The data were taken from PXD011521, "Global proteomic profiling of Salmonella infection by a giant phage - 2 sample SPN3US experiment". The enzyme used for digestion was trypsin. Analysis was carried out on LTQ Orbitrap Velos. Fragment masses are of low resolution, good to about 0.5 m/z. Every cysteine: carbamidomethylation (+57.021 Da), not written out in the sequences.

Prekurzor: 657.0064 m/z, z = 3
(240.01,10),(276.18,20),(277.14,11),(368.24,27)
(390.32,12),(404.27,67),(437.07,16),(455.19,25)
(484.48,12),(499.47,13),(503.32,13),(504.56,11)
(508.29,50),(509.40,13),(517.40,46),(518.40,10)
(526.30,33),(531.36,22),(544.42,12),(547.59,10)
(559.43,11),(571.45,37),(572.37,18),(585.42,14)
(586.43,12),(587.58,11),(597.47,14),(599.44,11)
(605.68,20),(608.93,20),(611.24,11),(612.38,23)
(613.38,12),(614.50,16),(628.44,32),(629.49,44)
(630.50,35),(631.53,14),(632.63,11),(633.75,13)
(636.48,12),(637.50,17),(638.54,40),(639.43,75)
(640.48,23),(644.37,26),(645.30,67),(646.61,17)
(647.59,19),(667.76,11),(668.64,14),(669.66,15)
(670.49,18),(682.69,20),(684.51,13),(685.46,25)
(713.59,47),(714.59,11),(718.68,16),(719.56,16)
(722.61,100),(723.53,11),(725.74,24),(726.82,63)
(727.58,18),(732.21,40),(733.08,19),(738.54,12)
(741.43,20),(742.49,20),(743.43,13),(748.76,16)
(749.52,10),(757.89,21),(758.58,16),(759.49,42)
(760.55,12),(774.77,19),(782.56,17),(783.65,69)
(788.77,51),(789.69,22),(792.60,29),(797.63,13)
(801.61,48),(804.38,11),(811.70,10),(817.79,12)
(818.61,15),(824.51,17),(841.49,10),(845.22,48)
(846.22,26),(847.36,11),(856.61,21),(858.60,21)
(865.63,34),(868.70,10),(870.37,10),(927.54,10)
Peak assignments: 276.18 is y2, 404.27 is y3, 517.40 is y4, 630.50 is y5, 759.49 is y6, 858.60 is y7, 608.93 is y10^2, 722.61 is y12^2, 801.61 is y14^2, 865.63 is y15^2, 368.24 is b3, 455.19 is b4, 526.30 is b5, 639.43 is b6, 824.51 is b8, 670.49 is b12^2, 726.82 is b13^2, 783.65 is b14^2, 508.29 is b5-18, 509.40 is b5-18 isotope, 518.40 is y4 isotope, 631.53 is y5 isotope, 640.48 is b6 isotope, 760.55 is y6 isotope
Proposed peptide: [-17.0265]-QQQSALNATWVELLQTR
Chance of being right: 99%
Mods: cyclisation to pyroglutamate on the N-terminus | Theoretical neutral mass: 1968.0065 Da | Share of listed intensity explained: 38% | Bonds covered: 13 of 16 | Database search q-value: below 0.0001